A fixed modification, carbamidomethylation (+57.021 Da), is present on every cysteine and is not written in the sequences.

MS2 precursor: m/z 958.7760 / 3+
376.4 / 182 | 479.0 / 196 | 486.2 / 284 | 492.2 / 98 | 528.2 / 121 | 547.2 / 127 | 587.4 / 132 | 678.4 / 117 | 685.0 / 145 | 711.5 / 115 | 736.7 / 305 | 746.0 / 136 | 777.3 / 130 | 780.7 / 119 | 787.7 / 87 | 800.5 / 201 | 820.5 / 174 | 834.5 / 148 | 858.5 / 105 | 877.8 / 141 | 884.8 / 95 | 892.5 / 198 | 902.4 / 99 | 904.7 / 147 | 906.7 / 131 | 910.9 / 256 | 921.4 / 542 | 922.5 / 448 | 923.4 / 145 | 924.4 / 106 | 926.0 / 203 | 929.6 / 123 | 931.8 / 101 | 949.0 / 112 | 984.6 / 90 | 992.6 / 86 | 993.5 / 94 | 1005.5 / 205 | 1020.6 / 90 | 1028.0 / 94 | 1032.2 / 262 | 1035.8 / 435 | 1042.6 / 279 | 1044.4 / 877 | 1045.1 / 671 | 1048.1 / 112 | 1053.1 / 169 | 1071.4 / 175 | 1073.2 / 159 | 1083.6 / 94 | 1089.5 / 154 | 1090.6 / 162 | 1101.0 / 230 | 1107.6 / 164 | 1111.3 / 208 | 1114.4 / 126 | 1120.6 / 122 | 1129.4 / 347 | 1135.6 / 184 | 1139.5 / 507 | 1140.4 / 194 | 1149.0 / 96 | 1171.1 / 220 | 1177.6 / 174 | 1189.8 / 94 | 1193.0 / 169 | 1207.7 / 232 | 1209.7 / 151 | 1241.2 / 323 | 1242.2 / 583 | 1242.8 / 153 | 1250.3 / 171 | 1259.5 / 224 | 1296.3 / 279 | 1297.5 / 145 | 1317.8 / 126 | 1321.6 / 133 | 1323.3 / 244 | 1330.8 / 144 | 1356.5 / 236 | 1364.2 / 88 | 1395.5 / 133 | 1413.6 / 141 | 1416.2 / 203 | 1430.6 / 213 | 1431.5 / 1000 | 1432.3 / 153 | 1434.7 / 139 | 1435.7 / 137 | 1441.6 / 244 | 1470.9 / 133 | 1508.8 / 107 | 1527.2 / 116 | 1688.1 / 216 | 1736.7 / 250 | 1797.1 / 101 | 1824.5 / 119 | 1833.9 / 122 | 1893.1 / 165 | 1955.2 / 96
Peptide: DIFPNTVFADSNIDSVM[Oxidation]APDAFVCGR [strong, 90%]
Modifications: oxidation on M17; Elemental formula: C125H188N32O42S2; Bond coverage: 13 of 25; Protein match: Coagulation factor XI (F11, P03951); Protein's organism: Homo sapiens; Measured neutral mass: 2873.306 Da
Fragment ions:
* 587.4 = b5
* 777.3 = y14++
* 834.5 = y15++
* 877.8 = y16++
* 921.4 = y8
* 992.6 = y9
* 1005.5 = b9
* 1044.4 = y19++
* 1083.6 = b20++
* 1120.6 = b10
* 1139.5 = y10
* 1140.4 = y10 iso1
* 1207.7 = b11
* 1241.2 = y23-H2O++
* 1242.2 = b23++
* 1250.3 = y23++
* 1321.6 = b12
* 1434.7 = b13
* 1435.7 = b13 iso1

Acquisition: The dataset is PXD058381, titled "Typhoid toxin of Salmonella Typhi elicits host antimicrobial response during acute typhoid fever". The sample derives from Homo sapiens. Plasma immunodepleted of 14 abundant proteins (MARS-14), acetone precipitated, S-Trap trypsin digestion; nanoLC (125 min gradient, C18) on Orbitrap Elite, label-free quantification with MaxQuant. The sample: material: blood plasma, immunodepleted of 14 abundant proteins. Proteins were proteolysed with trypsin. MS2 spectra: CID, acquired on LTQ Orbitrap Elite. MS2 resolution: low (0.5 m/z tolerance).